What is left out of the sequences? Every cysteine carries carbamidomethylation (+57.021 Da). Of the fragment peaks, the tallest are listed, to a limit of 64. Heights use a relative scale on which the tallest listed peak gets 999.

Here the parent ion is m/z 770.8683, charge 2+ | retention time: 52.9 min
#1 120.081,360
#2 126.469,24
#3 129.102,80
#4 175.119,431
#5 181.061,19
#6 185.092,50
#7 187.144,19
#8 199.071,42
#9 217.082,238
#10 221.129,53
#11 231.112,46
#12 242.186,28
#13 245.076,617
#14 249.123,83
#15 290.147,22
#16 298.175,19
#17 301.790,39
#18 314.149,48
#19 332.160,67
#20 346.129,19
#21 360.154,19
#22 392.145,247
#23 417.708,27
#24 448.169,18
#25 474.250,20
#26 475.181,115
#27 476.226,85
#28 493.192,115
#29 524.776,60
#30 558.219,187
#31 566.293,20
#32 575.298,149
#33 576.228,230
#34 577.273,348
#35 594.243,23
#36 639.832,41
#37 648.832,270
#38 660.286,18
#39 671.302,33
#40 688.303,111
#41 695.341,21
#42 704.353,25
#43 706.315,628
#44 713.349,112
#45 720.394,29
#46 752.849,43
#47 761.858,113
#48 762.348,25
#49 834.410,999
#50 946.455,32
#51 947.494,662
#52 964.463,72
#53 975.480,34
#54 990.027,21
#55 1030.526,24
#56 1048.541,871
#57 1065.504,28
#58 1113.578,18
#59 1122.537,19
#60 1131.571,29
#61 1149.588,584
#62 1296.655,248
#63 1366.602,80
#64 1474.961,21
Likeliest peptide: DEFTTLKETWDR
Match confidence: 99%
Chemical formula: C68H101N17O24; Calculated mass: 1539.7205 Da; Bonds covered: 11 of 11; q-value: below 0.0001; Organism: Sordaria macrospora
Labelled peaks:
- immonium F, 120.081
- y1, 175.119
- a2, 217.082
- FT-CO internal, 221.129
- FT-H2O internal, 231.112
- LK internal, 242.186
- b2, 245.076
- FT internal, 249.123
- y2, 290.147
- b3, 392.145
- y6++, 417.708
- y7++, 474.250
- b4-H2O, 475.181
- y3, 476.226
- b4, 493.192
- y8++, 524.776
- y9-H2O++, 566.293
- y9++, 575.298
- b5-H2O, 576.228
- y4, 577.273
- b5, 594.243
- y10-H2O++, 639.832
- y10++, 648.832
- y5-H2O, 688.303
- y11-H2O++, 704.353
- y5, 706.315
- y11++, 713.349
- parent-H2O++, 761.858
- parent-NH3++, 762.348
- y6, 834.410
- b8-H2O, 946.455
- y7, 947.494
- b8, 964.463
- y8-H2O, 1030.526
- y8, 1048.541
- b9, 1065.504
- y9-H2O, 1131.571
- y9, 1149.588
- y10, 1296.655

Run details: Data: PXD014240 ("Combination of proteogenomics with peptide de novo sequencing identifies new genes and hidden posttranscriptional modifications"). Sample from Sordaria macrospora. Proteogenomics study refining the genome annotation of the model fungus Sordaria macrospora by combining database searches, six-frame translation and de novo peptide sequencing. Wild-type mycelium was grown in different media (BMM, CM, SWG) and for different times (2 to 7 days) to cover developmental and physiological states, including detection of A-to-I RNA editing events. Sample conditions: strain: R19027 (wild type); genotype: wild type; genome: PRJNA391581; material: mycelium; time: 7 days; medium: BMM liquid medium; method: trypsin digestion, pH 8. The enzyme used for digestion was trypsin.